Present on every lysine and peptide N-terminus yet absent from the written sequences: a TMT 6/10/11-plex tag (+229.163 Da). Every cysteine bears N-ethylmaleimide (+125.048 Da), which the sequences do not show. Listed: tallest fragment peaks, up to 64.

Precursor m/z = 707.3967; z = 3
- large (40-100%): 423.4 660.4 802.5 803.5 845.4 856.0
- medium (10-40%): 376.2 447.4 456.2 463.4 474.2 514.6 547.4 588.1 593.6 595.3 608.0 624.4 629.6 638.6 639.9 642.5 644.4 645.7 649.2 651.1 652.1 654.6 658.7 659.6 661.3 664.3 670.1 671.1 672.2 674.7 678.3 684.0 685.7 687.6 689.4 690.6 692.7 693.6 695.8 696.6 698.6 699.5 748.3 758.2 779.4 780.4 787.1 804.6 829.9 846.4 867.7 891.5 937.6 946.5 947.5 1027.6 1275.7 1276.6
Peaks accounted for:
ion	m/z
y1	376.2
y5 2+	423.4
y2	463.4
b9 2+	514.6
y7 2+	547.4
b10 2+	588.1
b11 2+	638.6
y10 2+	659.6
y4	748.3
b6	802.5
b6 isotope	803.5
y5	845.4
y5 isotope	846.4
y6	946.5
y6 isotope	947.5
b9	1027.6
b11	1275.7
Suggested sequence: GVLFGVPGAFTPGCSK
Est. probability: 0.99
Modified residues: only the fixed ones
Theoretical neutral mass: 2119.1542 Da
Share of listed intensity explained: 36%
Bond coverage: 7 of 15
Protein: Peroxiredoxin-5, mitochondrial (Prdx5, P99029)
Location: 83-98

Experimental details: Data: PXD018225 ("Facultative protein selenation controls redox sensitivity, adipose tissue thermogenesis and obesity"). The sample was sourced from Mus musculus. Digested with trypsin. MS2 spectra: CID, acquired on LTQ Orbitrap Velos. Fragments were measured at unit resolution, so match them within 0.5 m/z.